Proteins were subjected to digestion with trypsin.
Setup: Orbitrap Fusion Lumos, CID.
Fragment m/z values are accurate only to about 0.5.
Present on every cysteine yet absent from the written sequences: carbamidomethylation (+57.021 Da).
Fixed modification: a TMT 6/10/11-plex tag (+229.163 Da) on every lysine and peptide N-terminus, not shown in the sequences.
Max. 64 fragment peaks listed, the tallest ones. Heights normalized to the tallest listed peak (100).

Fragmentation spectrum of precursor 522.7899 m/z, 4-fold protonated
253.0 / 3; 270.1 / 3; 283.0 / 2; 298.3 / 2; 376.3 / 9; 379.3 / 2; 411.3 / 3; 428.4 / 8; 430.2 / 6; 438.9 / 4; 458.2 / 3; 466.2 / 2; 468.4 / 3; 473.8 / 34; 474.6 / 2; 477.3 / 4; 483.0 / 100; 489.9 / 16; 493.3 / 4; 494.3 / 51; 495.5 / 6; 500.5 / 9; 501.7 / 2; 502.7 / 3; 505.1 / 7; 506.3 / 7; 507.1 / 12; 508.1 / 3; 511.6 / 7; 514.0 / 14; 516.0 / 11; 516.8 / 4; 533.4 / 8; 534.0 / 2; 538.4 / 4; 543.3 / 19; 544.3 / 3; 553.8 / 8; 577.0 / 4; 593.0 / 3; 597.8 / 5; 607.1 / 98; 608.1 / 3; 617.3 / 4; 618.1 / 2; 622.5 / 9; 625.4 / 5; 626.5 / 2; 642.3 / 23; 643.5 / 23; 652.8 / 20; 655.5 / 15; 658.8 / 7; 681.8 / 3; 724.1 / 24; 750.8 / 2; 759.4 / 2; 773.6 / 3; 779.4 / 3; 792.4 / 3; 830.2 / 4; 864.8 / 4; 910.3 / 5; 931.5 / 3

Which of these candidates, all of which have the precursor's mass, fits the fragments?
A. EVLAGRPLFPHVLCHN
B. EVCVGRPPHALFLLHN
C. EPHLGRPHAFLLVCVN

Candidate A. b and y ions matched in the spectrum: 24 for A, 13 for B and 7 for C.

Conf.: confident, 99%
Ion assignments: y12^3 or b11^3 at 483.0 | b9^2 at 607.1 | y12^2 or b11^2 at 724.1 | y5 or b4 at 642.3 | b15^3 at 652.8 | y4 at 543.3 | b10^2 at 655.5 | b12^3 at 516.0 | b8^2 at 533.4 | b13^3 at 553.8 | y3 at 430.2 | b12^2 at 773.6 | b2 at 458.2 | y2 at 270.1 | y6 at 779.4 | y4 M+1 at 544.3 | y13^2 at 759.4